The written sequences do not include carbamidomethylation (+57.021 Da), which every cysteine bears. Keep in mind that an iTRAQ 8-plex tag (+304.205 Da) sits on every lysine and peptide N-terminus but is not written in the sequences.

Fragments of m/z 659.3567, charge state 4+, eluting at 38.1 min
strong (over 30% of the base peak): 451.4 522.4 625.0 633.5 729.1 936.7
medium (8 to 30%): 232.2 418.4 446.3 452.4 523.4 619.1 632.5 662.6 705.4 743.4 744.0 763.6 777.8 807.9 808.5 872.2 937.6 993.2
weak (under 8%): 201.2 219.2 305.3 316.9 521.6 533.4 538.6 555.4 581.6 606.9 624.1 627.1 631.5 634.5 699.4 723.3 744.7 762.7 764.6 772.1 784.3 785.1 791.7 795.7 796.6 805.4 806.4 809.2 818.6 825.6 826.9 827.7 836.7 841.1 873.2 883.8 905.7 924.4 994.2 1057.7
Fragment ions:
y1 +K 451.4
y2 +A 522.4
y4 +LQ 763.6
y8²⁺ 791.7
b1 +I 418.4
b2 +D 533.4
b5 +DM(+15.99)E 924.4
b7²⁺ +EK 743.4
b8²⁺ +E 807.9
b9²⁺ +Q 872.2
b10²⁺ +E 936.7
b11²⁺ +L 993.2
y3-H2O 632.5
y3-NH3 633.5
y1 M+1 452.4
y2 M+1 523.4
y3-NH3 M+1 634.5
y4 M+1 764.6
Matches:
1. IDDM(+15.99)EEKEQELQAK | 99%
Modified residues: oxidation on M4
Calculated monoisotopic mass: 2633.3986 Da
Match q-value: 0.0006
From protein: Sarcolemmal membrane-associated protein (Slmap, P0C219)
Position in protein: 348-361
Measured neutral mass: 2633.398 Da
Residues whose order the peaks leave open: D3-E5

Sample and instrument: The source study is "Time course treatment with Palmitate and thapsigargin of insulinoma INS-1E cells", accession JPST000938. Biological source: Rattus rattus. Sample conditions: material: INS-1E insulinoma cells; strain: INS-1E. Proteolysis: trypsin. Spectra were acquired by CID fragmentation; the instrument was LTQ Orbitrap Velos. Fragment tolerance: 0.5 m/z.